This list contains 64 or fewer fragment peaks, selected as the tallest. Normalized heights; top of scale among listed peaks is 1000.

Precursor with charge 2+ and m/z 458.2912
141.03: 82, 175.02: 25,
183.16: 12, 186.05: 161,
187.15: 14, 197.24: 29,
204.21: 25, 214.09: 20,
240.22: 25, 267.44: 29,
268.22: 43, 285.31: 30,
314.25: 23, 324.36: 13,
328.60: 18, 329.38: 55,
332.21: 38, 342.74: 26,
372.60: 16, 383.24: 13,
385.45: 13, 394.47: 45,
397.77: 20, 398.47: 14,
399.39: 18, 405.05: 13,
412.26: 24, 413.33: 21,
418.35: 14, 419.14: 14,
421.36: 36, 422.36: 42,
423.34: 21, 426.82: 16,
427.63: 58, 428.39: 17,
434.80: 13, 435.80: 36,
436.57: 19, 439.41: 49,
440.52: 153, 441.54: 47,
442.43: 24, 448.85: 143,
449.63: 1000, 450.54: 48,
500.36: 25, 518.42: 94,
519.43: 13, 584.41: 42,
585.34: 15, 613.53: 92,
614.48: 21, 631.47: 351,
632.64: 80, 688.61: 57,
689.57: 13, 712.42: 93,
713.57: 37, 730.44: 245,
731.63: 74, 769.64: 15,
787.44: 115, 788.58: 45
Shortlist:
1. (+57.02)-KVLGEKGK [65%]
2. K(+57.02)VLGEKGK [5%]
Assignments for the first candidate:
  186.05 b1
  204.21 y2
  268.22 b2-NH3
  285.31 b2
  314.25 y3-H2O
  332.21 y3
  449.63 parent-H2O²⁺
  500.36 y5-H2O
  518.42 y5
  519.43 y5 M+1
  584.41 b5
  585.34 b5 M+1
  631.47 y6
  632.64 y6 M+1
  712.42 b6
  713.57 b6 M+1
  730.44 y7
  731.63 y7 M+1

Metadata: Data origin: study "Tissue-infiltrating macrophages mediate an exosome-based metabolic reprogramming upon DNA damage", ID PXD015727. The sample originates from Mus musculus. Recorded for this sample: run type: fraction series; material: bone marrow-derived macrophage conditioned medium; medium: serum-free medium; time: 24 hours culture; extract: SDS-PAGE gel slices, in-gel trypsin digest. The sample was digested using trypsin. Spectra were acquired on LTQ Orbitrap. Fragments were measured at unit resolution, so match them within 0.5 m/z.